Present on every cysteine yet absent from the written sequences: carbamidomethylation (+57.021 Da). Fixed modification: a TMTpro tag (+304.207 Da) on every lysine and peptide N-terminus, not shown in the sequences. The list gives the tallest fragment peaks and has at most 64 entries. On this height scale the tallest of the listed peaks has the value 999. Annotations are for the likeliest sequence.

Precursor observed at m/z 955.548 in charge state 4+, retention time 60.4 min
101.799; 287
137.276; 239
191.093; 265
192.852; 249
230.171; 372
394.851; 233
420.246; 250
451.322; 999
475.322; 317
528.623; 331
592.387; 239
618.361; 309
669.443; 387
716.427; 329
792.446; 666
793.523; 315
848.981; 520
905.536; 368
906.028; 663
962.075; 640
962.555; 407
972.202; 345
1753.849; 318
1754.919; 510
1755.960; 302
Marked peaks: y1 at 451.322, y5 at 793.523, b2 at 475.322, b9(2+) at 792.446, b10(2+) at 848.981, b11(2+) at 905.536, b12(2+) at 962.075
Assignment: AVFDANNKDILLMLSDMDINAIAGTLK [probable, 90%]
Mods: only the fixed ones | Backbone bonds with an ion: 7 of 26 | Measured neutral mass: 3818.163 Da | Residues the ladder does not order: A1-V2, F3-D9, M13-I22, A23-L26

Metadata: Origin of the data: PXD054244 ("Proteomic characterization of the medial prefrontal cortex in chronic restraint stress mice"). The origin of the sample is Mus musculus. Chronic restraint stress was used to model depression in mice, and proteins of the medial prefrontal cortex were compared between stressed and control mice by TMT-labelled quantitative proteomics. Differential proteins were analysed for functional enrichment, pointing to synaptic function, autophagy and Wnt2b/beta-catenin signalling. Sample details: material: medial prefrontal cortex. Proteolysis: trypsin. The spectra were recorded on Orbitrap Fusion Lumos.